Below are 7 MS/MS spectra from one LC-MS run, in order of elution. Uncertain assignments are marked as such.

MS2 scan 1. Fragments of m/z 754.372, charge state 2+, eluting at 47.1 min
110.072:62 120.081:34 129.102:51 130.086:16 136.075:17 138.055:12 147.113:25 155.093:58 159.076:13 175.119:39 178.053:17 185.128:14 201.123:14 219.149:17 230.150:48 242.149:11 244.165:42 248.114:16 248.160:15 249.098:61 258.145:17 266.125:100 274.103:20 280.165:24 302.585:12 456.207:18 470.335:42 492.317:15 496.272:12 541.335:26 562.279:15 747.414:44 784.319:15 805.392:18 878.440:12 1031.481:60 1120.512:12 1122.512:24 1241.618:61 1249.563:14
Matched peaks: y1 +K 147.113, y2 +T 248.160, y5 +AQD 562.279, y7 +GW 805.392, y9 +PE 1031.481, y11 +PI 1241.618, b2 +HQ 266.125, y1-H2O 129.102, y1-NH3 130.086, y2-H2O 230.150, b2-H2O 248.114, b2-NH3 249.098, imm H 110.072
Proposed peptide: HQPIPEGWAQDTK at M+1, 0.99
Cleavages seen: 6 of 12
Observed mass: 1506.729 Da (M+1 peak)

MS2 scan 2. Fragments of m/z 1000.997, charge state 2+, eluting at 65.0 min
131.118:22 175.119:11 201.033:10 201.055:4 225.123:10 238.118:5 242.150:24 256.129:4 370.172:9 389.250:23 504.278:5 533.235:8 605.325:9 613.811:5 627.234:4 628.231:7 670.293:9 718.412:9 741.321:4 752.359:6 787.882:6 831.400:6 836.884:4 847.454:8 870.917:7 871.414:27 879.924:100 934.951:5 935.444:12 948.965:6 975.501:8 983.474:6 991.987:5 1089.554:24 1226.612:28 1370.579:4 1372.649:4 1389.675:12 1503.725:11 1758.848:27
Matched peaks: y1 +R 175.119, y3 +LT 389.250, y4 +D 504.278, y5 +T 605.325, y6 +L 718.412, y7 +E 847.454, y9 +NQ 1089.554, y10 +H 1226.612, y10^2 613.811, y11 +Y 1389.675, y12 +N 1503.725, y12^2 752.359, y13^2 +A 787.882, y14^2 +S 831.400, y15 +P 1758.848, y15^2 879.924, b2 +LQ 242.150, y11-NH3 1372.649, y15-H2O^2 870.917, y15-NH3^2 871.414, y16-H2O^2 934.951, y16-NH3^2 935.444, b2-NH3 225.123, precursor-NH3^2 991.987, PSA-H2O internal 238.118, PSA internal 256.129, PSAN internal 370.172, PSANY internal 533.235, PSANYH internal 670.293
Proposed peptide: LQPSANYHNQELTDLTR at M+1, 0.99
Cleavages seen: 13 of 16
Observed mass: 1999.979 Da (M+1 peak)

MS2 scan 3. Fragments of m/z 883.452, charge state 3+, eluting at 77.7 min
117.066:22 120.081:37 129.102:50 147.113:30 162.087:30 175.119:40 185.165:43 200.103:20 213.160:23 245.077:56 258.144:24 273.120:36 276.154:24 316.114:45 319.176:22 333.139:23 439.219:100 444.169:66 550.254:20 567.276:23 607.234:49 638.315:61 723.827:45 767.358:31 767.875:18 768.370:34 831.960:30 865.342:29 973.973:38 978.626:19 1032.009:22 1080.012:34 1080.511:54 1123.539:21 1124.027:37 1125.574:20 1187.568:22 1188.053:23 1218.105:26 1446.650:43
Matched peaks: y1 +R 175.119, y17^2 1032.009, y21^2 1218.105, b2 +IV 213.160, b21^2 1187.568, y16-NH3^2 973.973, a2 185.165, imm F 120.081
Proposed peptide: IVGESVVDEKAEEHKEQFTAFVR at M+1, 0.60 / none of these, 0.40
Observed mass: 2647.334 Da (M+1 peak)

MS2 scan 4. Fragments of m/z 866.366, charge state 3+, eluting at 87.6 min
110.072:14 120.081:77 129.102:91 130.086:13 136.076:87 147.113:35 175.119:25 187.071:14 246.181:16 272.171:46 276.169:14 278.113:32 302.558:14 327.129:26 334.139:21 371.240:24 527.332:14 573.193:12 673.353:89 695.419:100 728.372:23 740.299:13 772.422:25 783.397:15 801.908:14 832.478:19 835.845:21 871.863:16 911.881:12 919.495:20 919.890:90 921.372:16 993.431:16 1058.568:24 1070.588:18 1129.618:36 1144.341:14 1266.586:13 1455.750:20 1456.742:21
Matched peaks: y1 +R 175.119, y2 +P 272.171, y3 +V 371.240, y5 +GV 527.332, y7 +PA 695.419, y8 +H 832.478, y11 +C(cam)NC(cam) 1266.586, y14^2 +C(cam)ED 835.845, y16^2 +PA 919.890, y17^2 +F 993.431, b2 +EG 187.071, b3 +F 334.139, b6-H2O 740.299, YN internal 278.113, PAC(cam)ED internal 573.193, imm H 110.072, imm F 120.081, imm Y 136.076
Proposed peptide: EGFYNFPAC(cam)EDC(cam)NC(cam)HPAGVVPR at M+1, 0.99
Cleavages seen: 12 of 21
Observed mass: 2596.076 Da (M+1 peak)

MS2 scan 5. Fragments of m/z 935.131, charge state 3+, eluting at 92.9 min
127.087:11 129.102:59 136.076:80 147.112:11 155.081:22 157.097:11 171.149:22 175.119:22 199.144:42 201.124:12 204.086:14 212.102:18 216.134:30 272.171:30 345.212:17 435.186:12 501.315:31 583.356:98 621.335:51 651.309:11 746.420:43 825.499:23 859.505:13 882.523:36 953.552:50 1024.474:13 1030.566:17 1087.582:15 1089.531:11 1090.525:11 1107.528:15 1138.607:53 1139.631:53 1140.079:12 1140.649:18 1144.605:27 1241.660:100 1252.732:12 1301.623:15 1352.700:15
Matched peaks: y1 +R 175.119, y2 +P 272.171, y5 +PTL 583.356, y6 +Y 746.420, y7 +L 859.505, y9 +GN 1030.566, y10 +G 1087.582, y11 +G 1144.605, y12 +P 1241.660, y12^2 621.335, b2 +VG 157.097, b4 +YD 435.186, b10 1107.528, y13-NH3 1352.700, b12-NH3^2 651.309, a2 129.102, PG-CO internal 127.087, PG internal 155.081, NP internal 212.102, imm Y 136.076
Proposed peptide: VGYDTSELKNPNDQPGGGNLYPTLPR at M+1, 0.90
Cleavages seen: 12 of 25
Observed mass: 2802.371 Da (M+1 peak)

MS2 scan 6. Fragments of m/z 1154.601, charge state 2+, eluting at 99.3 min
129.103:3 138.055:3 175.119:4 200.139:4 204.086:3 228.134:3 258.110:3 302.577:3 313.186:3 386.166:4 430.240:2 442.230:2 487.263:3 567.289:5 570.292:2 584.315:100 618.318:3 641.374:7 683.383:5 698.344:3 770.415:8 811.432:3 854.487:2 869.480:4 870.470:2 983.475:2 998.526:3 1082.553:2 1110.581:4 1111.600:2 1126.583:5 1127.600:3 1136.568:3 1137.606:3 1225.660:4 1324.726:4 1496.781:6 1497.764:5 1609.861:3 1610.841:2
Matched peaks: y1 +R 175.119, y4 +PQS 487.263, y5 +P 584.315, y6 +V 683.383, y7 +S 770.415, y8 +V 869.480, y9 +E 998.526, y10 +Q 1126.583, y11 +V 1225.660, y12 +V 1324.726, y14 +GD 1496.781, y15 +L 1609.861, b3 +AIQ 313.186, b4 +E 442.230, b5 +Q 570.292, b6 +Q 698.344, b7 +L 811.432, b9 +GD 983.475, b10 +V 1082.553, y5-NH3 567.289, VQ-CO internal 200.139, VQ internal 228.134, QE internal 258.110, QEQ internal 386.166
Proposed peptide: AIQEQQLGDVVQEVSVPPQSR at M+1, 0.99
Cleavages seen: 15 of 20
Observed mass: 2307.187 Da (M+1 peak)

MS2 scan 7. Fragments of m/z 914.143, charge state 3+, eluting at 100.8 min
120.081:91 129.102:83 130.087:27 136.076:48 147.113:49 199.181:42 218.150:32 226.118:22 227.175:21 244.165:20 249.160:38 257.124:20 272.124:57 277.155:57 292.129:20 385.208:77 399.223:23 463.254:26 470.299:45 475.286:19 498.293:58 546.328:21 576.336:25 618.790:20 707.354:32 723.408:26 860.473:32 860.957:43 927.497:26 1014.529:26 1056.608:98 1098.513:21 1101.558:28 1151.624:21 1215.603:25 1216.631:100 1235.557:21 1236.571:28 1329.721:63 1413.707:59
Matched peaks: y1 +K 147.113, y2 +A 218.150, y5 +GST 463.254, y6 +L 576.336, y9 +GFF 927.497, y10 +S 1014.529, y11 +S 1101.558, y12 +N 1215.603, y14 +PT 1413.707, y14^2 707.354, b2 +QQ 257.124, b6 723.408, y1-H2O 129.102, y1-NH3 130.087, b10-NH3 1151.624, SGF internal 292.129, imm F 120.081
Proposed peptide: QQIKPQANLFGTPTNSSGFFLGSTAK at M+1, 0.90
Cleavages seen: 11 of 25
Observed mass: 2739.407 Da (M+1 peak)

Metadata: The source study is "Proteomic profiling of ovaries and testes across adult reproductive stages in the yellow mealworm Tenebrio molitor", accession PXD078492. The sample originates from Tenebrio molitor. The study profiles the proteomes of adult yellow mealworm gonads to follow reproductive ageing. Ovaries and testes were taken from one eclosion cohort at 1, 20 and 50 days after eclosion: newly emerged adults, peak oviposition and post-peak. Sample details: material: ovary; time: 1 days post-eclosion. The proteins underwent trypsin digestion. Note that the data were acquired on Q Exactive HF with HCD fragmentation.